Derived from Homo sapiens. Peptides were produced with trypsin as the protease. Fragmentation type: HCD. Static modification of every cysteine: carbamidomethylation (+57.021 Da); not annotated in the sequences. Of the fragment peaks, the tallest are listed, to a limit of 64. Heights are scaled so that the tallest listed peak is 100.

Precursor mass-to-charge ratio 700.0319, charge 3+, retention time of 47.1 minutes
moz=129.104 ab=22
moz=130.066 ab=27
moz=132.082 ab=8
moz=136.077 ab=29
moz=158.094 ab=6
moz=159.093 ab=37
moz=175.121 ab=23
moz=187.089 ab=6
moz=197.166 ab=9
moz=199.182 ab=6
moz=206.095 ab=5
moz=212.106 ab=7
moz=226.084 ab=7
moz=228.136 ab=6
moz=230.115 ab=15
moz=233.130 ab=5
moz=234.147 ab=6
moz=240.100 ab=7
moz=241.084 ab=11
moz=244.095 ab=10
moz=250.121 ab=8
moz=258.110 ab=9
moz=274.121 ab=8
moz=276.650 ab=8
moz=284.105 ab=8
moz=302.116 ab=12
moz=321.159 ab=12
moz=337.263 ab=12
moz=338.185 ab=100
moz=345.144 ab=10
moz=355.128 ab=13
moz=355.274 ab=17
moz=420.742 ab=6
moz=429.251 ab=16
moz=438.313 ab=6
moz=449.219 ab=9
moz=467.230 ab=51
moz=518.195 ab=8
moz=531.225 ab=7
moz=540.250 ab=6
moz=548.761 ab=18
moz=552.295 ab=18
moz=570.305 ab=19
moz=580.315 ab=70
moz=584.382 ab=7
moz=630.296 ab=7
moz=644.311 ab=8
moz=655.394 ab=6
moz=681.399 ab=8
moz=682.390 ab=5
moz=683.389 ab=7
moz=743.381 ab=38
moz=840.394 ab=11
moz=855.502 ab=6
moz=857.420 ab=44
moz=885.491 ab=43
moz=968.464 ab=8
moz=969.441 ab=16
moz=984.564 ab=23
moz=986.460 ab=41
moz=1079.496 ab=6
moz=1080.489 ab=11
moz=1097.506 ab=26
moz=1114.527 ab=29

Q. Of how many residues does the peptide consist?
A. Residues: 16.

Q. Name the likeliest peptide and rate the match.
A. KLLTQDWVQENYLEYR (probable)

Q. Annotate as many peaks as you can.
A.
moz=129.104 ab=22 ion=unassigned
moz=130.066 ab=27 ion=unassigned
moz=132.082 ab=8 ion=unassigned
moz=136.077 ab=29 ion=Imm-Y
moz=158.094 ab=6 ion=y1-NH3
moz=159.093 ab=37 ion=Imm-W
moz=175.121 ab=23 ion=y1
moz=187.089 ab=6 ion=unassigned
moz=197.166 ab=9 ion=unassigned
moz=199.182 ab=6 ion=unassigned
moz=206.095 ab=5 ion=unassigned
moz=212.106 ab=7 ion=internal TQ-H2O
moz=226.084 ab=7 ion=unassigned
moz=228.136 ab=6 ion=internal VQ
moz=230.115 ab=15 ion=internal TQ
moz=233.130 ab=5 ion=unassigned
moz=234.147 ab=6 ion=unassigned
moz=240.100 ab=7 ion=internal QE-H2O
moz=241.084 ab=11 ion=unassigned
moz=244.095 ab=10 ion=internal QD
moz=250.121 ab=8 ion=unassigned
moz=258.110 ab=9 ion=internal QE
moz=274.121 ab=8 ion=internal DW-CO
moz=276.650 ab=8 ion=unassigned
moz=284.105 ab=8 ion=unassigned
moz=302.116 ab=12 ion=internal DW
moz=321.159 ab=12 ion=y2-NH3
moz=337.263 ab=12 ion=b3-H2O
moz=338.185 ab=100 ion=y2
moz=345.144 ab=10 ion=internal TQD
moz=355.128 ab=13 ion=unassigned
moz=355.274 ab=17 ion=b3
moz=420.742 ab=6 ion=unassigned
moz=429.251 ab=16 ion=unassigned
moz=438.313 ab=6 ion=b4-H2O
moz=449.219 ab=9 ion=y3-H2O
moz=467.230 ab=51 ion=y3
moz=518.195 ab=8 ion=unassigned
moz=531.225 ab=7 ion=internal TQDW
moz=540.250 ab=6 ion=unassigned
moz=548.761 ab=18 ion=y8-H2O^2+
moz=552.295 ab=18 ion=unassigned
moz=570.305 ab=19 ion=unassigned
moz=580.315 ab=70 ion=y4
moz=584.382 ab=7 ion=b5
moz=630.296 ab=7 ion=unassigned
moz=644.311 ab=8 ion=unassigned
moz=655.394 ab=6 ion=unassigned
moz=681.399 ab=8 ion=b6-H2O
moz=682.390 ab=5 ion=b6-NH3
moz=683.389 ab=7 ion=unassigned
moz=743.381 ab=38 ion=y5
moz=840.394 ab=11 ion=y6-NH3
moz=855.502 ab=6 ion=unassigned
moz=857.420 ab=44 ion=y6
moz=885.491 ab=43 ion=b7
moz=968.464 ab=8 ion=y7-H2O
moz=969.441 ab=16 ion=y7-NH3
moz=984.564 ab=23 ion=b8
moz=986.460 ab=41 ion=y7
moz=1079.496 ab=6 ion=unassigned
moz=1080.489 ab=11 ion=unassigned
moz=1097.506 ab=26 ion=y8-NH3
moz=1114.527 ab=29 ion=y8

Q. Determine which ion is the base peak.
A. The ion y2 gives the peak at m/z 338.185; it corresponds to the last 2 residues (YR), charge 1+.

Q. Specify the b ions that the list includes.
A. b3, b5, b7 and b8.